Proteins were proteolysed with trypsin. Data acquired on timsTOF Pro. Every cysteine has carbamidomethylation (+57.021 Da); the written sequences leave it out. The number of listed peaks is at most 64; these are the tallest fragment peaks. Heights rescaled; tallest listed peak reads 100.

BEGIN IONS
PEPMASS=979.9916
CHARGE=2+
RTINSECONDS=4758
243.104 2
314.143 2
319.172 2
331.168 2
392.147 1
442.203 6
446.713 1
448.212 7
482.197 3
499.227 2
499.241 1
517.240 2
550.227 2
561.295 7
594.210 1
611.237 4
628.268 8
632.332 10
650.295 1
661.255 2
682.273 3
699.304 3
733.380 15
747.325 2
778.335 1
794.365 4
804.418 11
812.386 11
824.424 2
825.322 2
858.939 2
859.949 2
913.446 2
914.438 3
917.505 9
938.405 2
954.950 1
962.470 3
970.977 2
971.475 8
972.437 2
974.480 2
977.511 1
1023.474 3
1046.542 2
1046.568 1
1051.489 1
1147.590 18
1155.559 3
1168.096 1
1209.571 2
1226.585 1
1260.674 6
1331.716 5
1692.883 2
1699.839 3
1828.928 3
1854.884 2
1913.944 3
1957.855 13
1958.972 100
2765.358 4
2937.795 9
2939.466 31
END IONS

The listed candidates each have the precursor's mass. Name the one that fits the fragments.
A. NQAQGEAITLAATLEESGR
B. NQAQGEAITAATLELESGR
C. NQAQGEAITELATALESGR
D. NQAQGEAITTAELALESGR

Choice C (NQAQGEAITELATALESGR).

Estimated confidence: 99%
Fragment annotation: b2 (243.104); b3 (314.143); y3 (319.172); b4 (442.203); y4 (448.212); b5-NH3 (482.197); b5 (499.227); y5 (561.295); b6-NH3 (611.237); b6 (628.268); y6 (632.332); b7-NH3 (682.273); b7 (699.304); y7 (733.380); b8-H2O (794.365); y8 (804.418); b8 (812.386); y17++ (858.939); b9 (913.446); y9 (917.505); precursor-H2O++ (970.977); precursor-NH3++ (971.475); y10 (1046.542); y11 (1147.590); b11 (1155.559); b12-NH3 (1209.571); b12 (1226.585); y12 (1260.674); y13 (1331.716); y17-NH3 (1699.839); precursor (1958.972)